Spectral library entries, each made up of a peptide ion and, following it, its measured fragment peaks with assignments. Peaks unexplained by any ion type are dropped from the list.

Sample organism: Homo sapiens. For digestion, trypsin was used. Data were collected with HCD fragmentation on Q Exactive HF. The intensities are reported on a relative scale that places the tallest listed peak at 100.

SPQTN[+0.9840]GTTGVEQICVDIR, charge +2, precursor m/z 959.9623
mz=157.096, i=18, ann=a2
mz=175.118, i=17, ann=y1
mz=185.091, i=17, ann=b2
mz=226.118, i=13, ann=internal-PQ
mz=230.113, i=3, ann=internal-QT
mz=271.173, i=4, ann=y2-NH3
mz=288.202, i=100, ann=y2
mz=295.141, i=11, ann=b3-H2O
mz=313.150, i=12, ann=b3
mz=327.165, i=5, ann=internal-PQT
mz=396.187, i=5, ann=b4-H2O
mz=403.230, i=6, ann=y3
mz=414.198, i=12, ann=b4
mz=442.191, i=13, ann=internal-PQTN[+0.9840]
mz=529.227, i=12, ann=b5
mz=568.239, i=4, ann=b6-H2O
mz=605.307, i=29, ann=y5
mz=718.390, i=11, ann=y6
mz=846.449, i=17, ann=y7
mz=858.909, i=3, ann=y16-H2O^2+
mz=916.446, i=15, ann=y17^2+
mz=926.426, i=3, ann=b10-H2O
mz=950.958, i=6, ann=parent-H2O^2+
mz=951.440, i=4, ann=parent-NH3^2+
mz=975.488, i=38, ann=y8
mz=1074.556, i=15, ann=y9
mz=1131.588, i=41, ann=y10
mz=1232.627, i=36, ann=y11
mz=1333.666, i=15, ann=y12
mz=1390.695, i=47, ann=y13
mz=1505.731, i=38, ann=y14
mz=1588.758, i=5, ann=y15-H2O
mz=1606.762, i=40, ann=y15
mz=1734.820, i=5, ann=y16
Certainty: confident

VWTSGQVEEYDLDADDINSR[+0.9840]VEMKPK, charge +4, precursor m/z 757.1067
mz=226.154, i=13, ann=y2-H2O
mz=229.117, i=53, ann=internal-VE
mz=244.165, i=100, ann=y2
mz=258.158, i=28, ann=a2
mz=279.096, i=11, ann=internal-YD
mz=286.153, i=30, ann=b2
mz=344.143, i=12, ann=internal-DLD
mz=358.159, i=10, ann=internal-VEE
mz=372.256, i=20, ann=y3
mz=374.166, i=16, ann=internal-TSGQ
mz=387.195, i=10, ann=b3
mz=415.180, i=12, ann=internal-DLDA
mz=417.122, i=16, ann=internal-DADD
mz=503.300, i=11, ann=y4
mz=632.338, i=29, ann=y5
mz=641.300, i=24, ann=b6-H2O
mz=659.310, i=66, ann=b6
mz=716.865, i=12, ann=y12^2+
mz=731.400, i=15, ann=y6
mz=740.362, i=32, ann=b7-H2O
mz=752.377, i=44, ann=y13^2+
mz=809.887, i=72, ann=y14^2+
mz=866.422, i=48, ann=y15^2+
mz=923.945, i=31, ann=y16^2+
mz=924.447, i=39, ann=y16^2+ 13C
mz=975.534, i=28, ann=y8
mz=1005.476, i=14, ann=y17^2+
mz=1016.467, i=26, ann=b9
mz=1061.490, i=10, ann=y18-NH3^2+
mz=1072.540, i=15, ann=y9-NH3
mz=1089.556, i=32, ann=y9
mz=1294.574, i=13, ann=b11
mz=1317.675, i=11, ann=y11
Certainty: probable
Competing matches: VWTSGQVEEYDLDADDIN[+0.9840]SRVEMKPK [unlikely]